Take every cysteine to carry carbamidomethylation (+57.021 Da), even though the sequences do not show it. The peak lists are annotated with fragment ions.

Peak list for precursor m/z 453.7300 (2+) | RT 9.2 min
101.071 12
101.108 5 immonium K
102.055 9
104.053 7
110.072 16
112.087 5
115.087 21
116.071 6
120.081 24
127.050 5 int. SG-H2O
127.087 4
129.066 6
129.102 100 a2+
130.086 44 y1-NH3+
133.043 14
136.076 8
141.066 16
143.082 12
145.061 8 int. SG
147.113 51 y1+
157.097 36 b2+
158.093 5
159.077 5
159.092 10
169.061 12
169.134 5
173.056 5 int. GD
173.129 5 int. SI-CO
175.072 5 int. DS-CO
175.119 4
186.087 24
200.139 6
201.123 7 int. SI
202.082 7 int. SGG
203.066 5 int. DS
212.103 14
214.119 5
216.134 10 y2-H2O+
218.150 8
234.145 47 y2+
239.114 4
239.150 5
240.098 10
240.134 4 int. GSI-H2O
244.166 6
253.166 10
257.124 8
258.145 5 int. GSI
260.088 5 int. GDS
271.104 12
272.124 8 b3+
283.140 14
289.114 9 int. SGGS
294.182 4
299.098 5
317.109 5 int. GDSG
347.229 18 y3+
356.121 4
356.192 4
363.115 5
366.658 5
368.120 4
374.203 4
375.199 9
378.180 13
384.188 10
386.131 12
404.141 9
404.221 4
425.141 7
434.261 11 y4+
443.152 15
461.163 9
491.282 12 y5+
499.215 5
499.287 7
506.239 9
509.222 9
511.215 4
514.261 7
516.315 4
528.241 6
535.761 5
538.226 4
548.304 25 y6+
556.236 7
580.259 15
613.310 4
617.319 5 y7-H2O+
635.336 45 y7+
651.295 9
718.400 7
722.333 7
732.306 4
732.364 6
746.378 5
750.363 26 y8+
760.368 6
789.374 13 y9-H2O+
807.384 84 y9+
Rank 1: VGDSGGSISK
Conf.: firm, 99%
Formula: C36H63N11O16 | Calculated mass: 905.4454 Da | Matched intensity: 52% | Backbone bonds with an ion: 9 of 9 | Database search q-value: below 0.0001
Looks chimeric with: ANAAAMCAK/2 at m/z 454.21, with b2+ 186.09, y2+ 218.15, b3+ 257.12, y3+ 378.18, y4+ 509.22, y5+ 580.26, y6+ 651.30, y7+ 722.33

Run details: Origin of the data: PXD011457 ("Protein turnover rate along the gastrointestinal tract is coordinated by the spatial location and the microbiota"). The sample comes from Mus musculus. Epithelial cells were lysed in boiling SDS buffer, digested with LysC by FASP and fractionated by SAX into pH fractions. Mucus samples were prepared by FASP with guanidinium chloride. Analysis was by nanoLC-MS/MS on a Q Exactive. Sample conditions: fraction: SAX fraction pH 11. The spectra were recorded with HCD fragmentation.